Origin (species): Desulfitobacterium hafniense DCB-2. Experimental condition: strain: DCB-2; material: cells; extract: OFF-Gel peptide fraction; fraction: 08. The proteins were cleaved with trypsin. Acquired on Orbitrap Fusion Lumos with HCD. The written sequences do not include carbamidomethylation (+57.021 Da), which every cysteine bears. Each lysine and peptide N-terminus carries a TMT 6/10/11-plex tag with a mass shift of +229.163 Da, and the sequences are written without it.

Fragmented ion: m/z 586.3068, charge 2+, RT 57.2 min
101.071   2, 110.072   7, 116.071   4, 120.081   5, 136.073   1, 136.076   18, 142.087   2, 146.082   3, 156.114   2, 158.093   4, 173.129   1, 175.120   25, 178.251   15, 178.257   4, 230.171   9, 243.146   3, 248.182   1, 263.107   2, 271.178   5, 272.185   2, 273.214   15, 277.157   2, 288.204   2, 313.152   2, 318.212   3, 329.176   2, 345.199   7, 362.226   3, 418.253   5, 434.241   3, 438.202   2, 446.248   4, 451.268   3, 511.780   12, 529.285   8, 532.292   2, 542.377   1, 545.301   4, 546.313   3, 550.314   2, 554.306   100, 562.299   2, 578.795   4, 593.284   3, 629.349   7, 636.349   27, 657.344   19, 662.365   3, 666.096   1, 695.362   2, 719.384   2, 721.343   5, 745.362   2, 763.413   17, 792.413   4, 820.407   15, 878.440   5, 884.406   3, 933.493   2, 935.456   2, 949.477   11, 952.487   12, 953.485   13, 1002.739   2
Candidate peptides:
- DTM[+15.9949]QYIR (prob. 99%)
Chemical formula: C47[13C]4H83N12[15N]O16S; Theoretical neutral mass: 1170.5906 Da; Error: +7.2 ppm; Cleavages seen: 6 of 6; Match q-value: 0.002; Residues whose order the peaks leave open: none
Marked peaks:
immonium Q	101.071
immonium Y	136.076
y1-NH3	158.093
y1	175.120
whole tag	230.171
y2-NH3	271.178
y2	288.204
b1	345.199
a2	418.253
y3-NH3	434.241
b2	446.248
y3	451.268
b3-CH4SO	529.285
parent-CH4SO++	554.306
y4-NH3	562.299
b3	593.284
b4-CH4SO	657.344
y5-CH4SO	662.365
b4	721.343
y6-CH4SO	763.413
b5-CH4SO	820.407
b5	884.406
b6-CH4SO	933.493